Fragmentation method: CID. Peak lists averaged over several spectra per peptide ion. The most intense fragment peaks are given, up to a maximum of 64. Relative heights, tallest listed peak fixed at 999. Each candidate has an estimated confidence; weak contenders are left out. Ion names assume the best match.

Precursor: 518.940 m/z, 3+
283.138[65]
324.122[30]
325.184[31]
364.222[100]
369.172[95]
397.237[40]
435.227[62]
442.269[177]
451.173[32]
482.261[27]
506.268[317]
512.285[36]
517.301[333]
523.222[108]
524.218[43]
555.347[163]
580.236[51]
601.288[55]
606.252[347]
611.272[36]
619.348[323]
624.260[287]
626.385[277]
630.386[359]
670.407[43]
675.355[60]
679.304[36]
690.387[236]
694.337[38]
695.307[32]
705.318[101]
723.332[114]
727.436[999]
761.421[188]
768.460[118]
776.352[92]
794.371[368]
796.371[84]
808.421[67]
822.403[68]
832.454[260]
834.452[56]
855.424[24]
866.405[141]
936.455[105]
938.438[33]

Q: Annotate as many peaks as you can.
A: 435.227 (y3) | 506.268 (y4) | 619.348 (y5) | 690.387 (y6) | 761.421 (y7) | 832.454 (y8) | 324.122 (b3) | 523.222 (b5) | 624.260 (b6) | 723.332 (b7) | 794.371 (b8) | 936.455 (b10) | 442.269 (y4-CH4SO) | 555.347 (y5-CH4SO) | 626.385 (y6-CH4SO) | 768.460 (y8-CH4SO) | 606.252 (b6-H2O) | 705.318 (b7-H2O) | 776.352 (b8-H2O) | 524.218 (b5 iso1)

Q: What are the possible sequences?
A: EGHAQTVAAALAM(+15.99)LR
ID confidence: confident, 99%
Could also be: n/a

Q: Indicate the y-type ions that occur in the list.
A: y3, y4, y5, y6, y7 and y8.